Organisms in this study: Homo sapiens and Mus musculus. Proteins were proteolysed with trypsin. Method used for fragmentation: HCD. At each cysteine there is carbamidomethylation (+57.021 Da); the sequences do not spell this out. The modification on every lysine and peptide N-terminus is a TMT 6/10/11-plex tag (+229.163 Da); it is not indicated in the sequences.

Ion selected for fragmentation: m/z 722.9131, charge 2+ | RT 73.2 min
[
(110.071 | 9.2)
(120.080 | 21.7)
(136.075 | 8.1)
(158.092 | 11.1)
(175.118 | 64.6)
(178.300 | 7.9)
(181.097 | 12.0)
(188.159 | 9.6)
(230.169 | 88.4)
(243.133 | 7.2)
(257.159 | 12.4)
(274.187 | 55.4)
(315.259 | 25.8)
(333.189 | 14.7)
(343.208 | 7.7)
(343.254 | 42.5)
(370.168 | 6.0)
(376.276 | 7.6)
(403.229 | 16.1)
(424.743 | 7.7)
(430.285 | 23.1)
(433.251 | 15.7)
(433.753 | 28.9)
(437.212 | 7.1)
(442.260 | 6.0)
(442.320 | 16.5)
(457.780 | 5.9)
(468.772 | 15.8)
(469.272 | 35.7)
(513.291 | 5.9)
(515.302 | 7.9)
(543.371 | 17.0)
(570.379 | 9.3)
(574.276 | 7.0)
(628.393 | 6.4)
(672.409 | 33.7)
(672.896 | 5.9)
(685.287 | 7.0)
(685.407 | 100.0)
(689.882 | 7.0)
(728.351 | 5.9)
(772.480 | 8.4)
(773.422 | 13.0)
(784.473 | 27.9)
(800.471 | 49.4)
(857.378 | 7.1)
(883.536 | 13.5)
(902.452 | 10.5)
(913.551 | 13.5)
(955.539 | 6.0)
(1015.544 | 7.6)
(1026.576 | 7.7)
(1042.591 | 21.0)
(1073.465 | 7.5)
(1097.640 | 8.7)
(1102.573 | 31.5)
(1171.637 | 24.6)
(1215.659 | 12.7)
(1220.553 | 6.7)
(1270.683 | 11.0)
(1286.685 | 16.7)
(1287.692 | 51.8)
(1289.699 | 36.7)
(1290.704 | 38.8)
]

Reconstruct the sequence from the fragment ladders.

The 2+ precursor at m/z 722.9131 corresponds to a neutral mass of 1443.812 Da.

The y ions, taken from the C-terminus, build up from water plus a proton (19.018):
y1 175.118: +156.100 = R
y2 274.187: +99.069 = V
y3 403.229: +129.042 = E
y? 773.422: +370.193 = a gap (residues unknown)
y? 902.452: +129.030 = E
y? 1015.544: +113.092 = L/I
y? 1102.573: +87.029 = S
MH+ exceeds the last y ion by 342.25, corresponding to L/I with the terminal +229.16

b ladder from the N-terminus, baseline proton = 1.007:
b1 343.254: +342.247 = L/I with the terminal +229.16
b2 430.285: +87.031 = S
b3 543.371: +113.086 = L/I
b4 672.409: +129.038 = E
b5 800.471: +128.062 = Q
b6 913.551: +113.080 = L/I
b7 1042.591: +129.040 = E
b8 1171.637: +129.046 = E
Last b ion to MH+ minus water: 255.17 = a gap that could be R + V

Peptide: LSLEQLEEVR | calculated mass: 1443.814 Da. Telling L from I takes more than these masses.

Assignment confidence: 99%
Annotation: 158.092 [y1-NH3] | 175.118 [y1] | 230.169 [cleaved tag] | 257.159 [y2-NH3] | 274.187 [y2] | 315.259 [a1] | 343.254 [b1] | 403.229 [y3] | 430.285 [b2] | 543.371 [b3] | 672.409 [b4] | 772.480 [a5] | 773.422 [y6] | 800.471 [b5] | 902.452 [y7] | 913.551 [b6] | 1015.544 [y8] | 1042.591 [b7] | 1102.573 [y9] | 1171.637 [b8]